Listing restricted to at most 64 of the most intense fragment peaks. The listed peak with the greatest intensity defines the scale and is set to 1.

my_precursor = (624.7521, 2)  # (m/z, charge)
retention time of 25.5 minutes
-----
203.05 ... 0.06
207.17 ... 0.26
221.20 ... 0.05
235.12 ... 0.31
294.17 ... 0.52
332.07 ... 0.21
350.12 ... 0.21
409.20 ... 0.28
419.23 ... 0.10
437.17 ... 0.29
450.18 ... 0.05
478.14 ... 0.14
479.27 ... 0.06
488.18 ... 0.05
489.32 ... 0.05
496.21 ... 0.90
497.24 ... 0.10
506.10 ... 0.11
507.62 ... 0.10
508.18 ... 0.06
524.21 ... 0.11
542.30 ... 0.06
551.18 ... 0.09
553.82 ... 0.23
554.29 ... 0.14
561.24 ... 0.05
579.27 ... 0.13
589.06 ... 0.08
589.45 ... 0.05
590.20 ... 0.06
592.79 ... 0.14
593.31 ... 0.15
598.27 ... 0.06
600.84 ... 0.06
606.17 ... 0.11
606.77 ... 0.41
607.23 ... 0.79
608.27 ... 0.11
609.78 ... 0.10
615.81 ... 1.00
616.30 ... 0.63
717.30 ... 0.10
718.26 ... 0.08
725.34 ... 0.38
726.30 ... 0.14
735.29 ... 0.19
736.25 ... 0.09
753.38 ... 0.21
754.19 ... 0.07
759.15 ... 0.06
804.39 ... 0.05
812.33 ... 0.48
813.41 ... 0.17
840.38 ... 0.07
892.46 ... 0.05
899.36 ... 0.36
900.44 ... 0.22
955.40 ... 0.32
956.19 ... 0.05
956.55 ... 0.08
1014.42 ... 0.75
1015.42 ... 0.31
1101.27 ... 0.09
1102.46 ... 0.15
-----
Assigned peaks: 294.17: y2, 409.20: y3, 496.21: y4, 725.34: y6, 812.33: y7, 899.36: y8, 450.18: y8(2+), 1014.42: y9, 507.62: y9(2+), 551.18: y10(2+), 235.12: b2, 350.12: b3, 437.17: b4, 524.21: b5, 753.38: b7, 840.38: b8, 955.40: b9, 1102.46: b10, 478.14: y4-18, 542.30: y10-18(2+), 332.07: b3-18, 419.23: b4-18, 506.10: b5-18, 735.29: b7-18, 207.17: a2, 607.23: b6-18 or y5-17, 615.81: precursor-18(2+), 497.24: y4 M+1, 726.30: y6 M+1, 754.19: b7 M+1, 813.41: y7 M+1, 900.44: y8 M+1, 1015.42: y9 M+1
Proposed sequence: FSDSSTQSDM(+15.99)K
Posterior probability: 99%
Mods: oxidation on M10; Monoisotopic mass: 1247.4976 Da; Mass error: -6.4 ppm; Protein match: Heat shock protein 70 (AB1Y20_016190, A0AB34IEN1); Protein's organism: Prymnesium parvum; Order not fixed by the main ion series: T6-Q7

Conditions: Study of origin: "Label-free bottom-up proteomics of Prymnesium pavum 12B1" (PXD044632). Sample organism: Prymnesium parvum. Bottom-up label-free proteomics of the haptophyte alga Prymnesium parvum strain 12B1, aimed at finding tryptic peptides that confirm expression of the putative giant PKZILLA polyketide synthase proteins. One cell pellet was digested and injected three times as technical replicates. Recorded for this sample: strain: 12B1; material: lyophilized cell pellet; extract: tryptic peptides (urea/SDS lysate). The digestion used trypsin. These are CID spectra acquired on Orbitrap Fusion. Low-resolution MS/MS; allow 0.5 m/z on fragment masses.